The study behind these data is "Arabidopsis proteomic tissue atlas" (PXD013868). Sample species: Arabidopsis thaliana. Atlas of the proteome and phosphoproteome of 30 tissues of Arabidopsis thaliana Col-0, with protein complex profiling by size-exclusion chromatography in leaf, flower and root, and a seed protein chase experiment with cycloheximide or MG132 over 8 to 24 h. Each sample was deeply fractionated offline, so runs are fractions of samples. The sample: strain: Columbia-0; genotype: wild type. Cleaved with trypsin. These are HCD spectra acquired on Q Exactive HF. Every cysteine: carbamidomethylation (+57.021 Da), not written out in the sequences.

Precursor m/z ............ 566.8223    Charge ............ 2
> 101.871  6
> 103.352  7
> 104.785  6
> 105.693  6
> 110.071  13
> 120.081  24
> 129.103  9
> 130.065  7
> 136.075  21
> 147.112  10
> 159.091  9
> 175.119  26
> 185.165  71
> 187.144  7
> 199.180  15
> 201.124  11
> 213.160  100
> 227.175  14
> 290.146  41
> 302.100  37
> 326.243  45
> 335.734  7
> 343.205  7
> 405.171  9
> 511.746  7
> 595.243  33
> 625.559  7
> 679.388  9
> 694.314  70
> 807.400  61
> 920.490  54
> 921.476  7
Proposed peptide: VLLLVW(kyn)DDR
Probability: 60%
Competing matches: VILLVW(kyn)DDR (confidence 30%)
Neutral mass: 1131.630 Da
Interpreted peaks for the first candidate: 159.091 [imm W]; 175.119 [y1]; 185.165 [a2]; 199.180 [internal LL-CO]; 213.160 [b2]; 227.175 [internal LL]; 290.146 [y2]; 326.243 [b3]; 405.171 [y3]; 595.243 [y4]; 694.314 [y5]; 807.400 [y6]; 920.490 [y7]